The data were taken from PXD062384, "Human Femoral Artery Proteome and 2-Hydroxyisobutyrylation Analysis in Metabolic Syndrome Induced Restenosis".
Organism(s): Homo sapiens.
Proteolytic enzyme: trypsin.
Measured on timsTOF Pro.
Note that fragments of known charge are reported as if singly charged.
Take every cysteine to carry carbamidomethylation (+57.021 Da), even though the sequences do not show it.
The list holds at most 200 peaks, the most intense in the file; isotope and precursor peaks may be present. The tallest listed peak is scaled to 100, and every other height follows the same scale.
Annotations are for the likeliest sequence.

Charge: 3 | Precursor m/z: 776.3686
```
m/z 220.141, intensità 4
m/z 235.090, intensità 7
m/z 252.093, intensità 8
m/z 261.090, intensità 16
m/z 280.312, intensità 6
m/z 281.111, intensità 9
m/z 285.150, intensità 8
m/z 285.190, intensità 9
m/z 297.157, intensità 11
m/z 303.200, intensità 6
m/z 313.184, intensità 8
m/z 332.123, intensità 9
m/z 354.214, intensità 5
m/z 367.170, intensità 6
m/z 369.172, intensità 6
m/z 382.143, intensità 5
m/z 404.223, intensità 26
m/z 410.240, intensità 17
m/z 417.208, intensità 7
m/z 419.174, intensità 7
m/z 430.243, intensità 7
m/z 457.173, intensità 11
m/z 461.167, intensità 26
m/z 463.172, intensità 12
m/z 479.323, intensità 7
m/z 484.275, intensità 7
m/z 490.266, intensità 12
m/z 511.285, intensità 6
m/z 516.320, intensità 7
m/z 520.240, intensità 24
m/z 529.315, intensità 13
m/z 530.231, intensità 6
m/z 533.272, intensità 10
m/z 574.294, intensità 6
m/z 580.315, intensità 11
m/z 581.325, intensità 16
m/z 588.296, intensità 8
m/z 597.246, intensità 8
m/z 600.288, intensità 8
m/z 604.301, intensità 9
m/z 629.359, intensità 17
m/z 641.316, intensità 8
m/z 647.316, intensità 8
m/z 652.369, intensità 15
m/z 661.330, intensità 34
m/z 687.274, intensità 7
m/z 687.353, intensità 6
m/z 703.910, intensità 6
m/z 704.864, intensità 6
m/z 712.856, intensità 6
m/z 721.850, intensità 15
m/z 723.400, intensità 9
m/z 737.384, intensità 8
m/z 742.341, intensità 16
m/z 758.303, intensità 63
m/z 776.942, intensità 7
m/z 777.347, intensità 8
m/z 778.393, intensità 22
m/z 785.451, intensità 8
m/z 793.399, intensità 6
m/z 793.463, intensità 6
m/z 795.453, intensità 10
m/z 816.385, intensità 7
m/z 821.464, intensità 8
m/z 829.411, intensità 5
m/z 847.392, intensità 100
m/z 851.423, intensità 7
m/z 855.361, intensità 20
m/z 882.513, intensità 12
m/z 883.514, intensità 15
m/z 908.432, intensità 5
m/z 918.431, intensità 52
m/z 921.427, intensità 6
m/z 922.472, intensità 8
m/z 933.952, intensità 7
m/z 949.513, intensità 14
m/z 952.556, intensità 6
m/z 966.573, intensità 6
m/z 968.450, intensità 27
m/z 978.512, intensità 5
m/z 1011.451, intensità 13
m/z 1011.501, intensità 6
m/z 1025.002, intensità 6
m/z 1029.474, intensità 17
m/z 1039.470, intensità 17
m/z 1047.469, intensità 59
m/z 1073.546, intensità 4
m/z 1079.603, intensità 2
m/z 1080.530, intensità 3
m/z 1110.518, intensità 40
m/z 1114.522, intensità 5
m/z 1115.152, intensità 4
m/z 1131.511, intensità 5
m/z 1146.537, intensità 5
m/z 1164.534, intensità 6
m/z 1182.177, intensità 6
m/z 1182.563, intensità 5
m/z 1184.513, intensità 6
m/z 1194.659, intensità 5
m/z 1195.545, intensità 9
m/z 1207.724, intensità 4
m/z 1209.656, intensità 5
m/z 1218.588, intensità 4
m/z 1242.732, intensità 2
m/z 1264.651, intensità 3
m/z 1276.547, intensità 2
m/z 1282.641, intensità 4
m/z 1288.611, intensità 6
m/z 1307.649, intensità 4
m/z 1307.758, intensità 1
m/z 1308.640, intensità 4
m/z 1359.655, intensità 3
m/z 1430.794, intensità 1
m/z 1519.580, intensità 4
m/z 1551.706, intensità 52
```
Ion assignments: 404.22 [y3+]; 533.27 [y4+]; 604.30 [y5+]; 661.33 [y6+]; 847.39 [y8+]; 918.43 [y9+]; 1047.47 [y10+]; 1146.54 [y11+]; 1288.61 [y13+]; 1359.66 [y14+]; 933.95 [y19++]; 261.09 [b2+]; 332.12 [b3+]; 461.17 [b4+]; 758.30 [b7+]; 855.36 [b8+]; 968.45 [b9+]; 1039.47 [b10+]; 1110.52 [b11+]; 1551.71 [b16+]; 1029.47 [y10-H2O+]; 600.29 [y12-H2O++]; 1025.00 [y21-H2O++]; 313.18 [AAAV internal]
Rank 1: MEAEPAEPLAAAVEAAN[+0.9840]GAEQTR
Assignment confidence: 98%
Other candidates: none in contention
Elemental formula: C96H155N27O38S; Theoretical neutral mass: 2326.0747 Da; Mass error: +4.0 ppm; Matched intensity: 47%; Bond coverage: 17 of 22; Stretches of unproven order: M1-E2, P5-E7, Q21-R23